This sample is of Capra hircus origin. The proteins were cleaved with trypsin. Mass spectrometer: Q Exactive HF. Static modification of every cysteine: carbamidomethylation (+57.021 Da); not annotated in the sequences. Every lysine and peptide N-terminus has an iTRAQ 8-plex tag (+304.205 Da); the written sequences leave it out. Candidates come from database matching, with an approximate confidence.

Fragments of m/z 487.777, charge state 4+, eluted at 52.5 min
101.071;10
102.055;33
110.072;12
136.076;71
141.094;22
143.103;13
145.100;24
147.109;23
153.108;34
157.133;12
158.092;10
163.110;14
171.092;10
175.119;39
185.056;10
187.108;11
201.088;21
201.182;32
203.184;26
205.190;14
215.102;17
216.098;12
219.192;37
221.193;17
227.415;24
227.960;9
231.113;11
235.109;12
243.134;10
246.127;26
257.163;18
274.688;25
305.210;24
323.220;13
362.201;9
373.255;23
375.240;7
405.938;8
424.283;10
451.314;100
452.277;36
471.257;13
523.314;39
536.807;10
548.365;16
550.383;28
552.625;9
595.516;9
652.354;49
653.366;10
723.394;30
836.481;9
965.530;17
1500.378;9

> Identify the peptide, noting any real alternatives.
* FAEALEFNTAVK | firm

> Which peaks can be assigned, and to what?
E immonium 102.055, intact tag 305.210, a1 424.283, y1 451.314, b1 452.277, b2 523.314, y2 550.383, b3 652.354, b4 723.394, b5 836.481

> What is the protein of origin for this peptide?
WH2 domain-containing protein (A0A8C2SCR1), residues 589 to 600 (other genes whose proteins hold it: 3).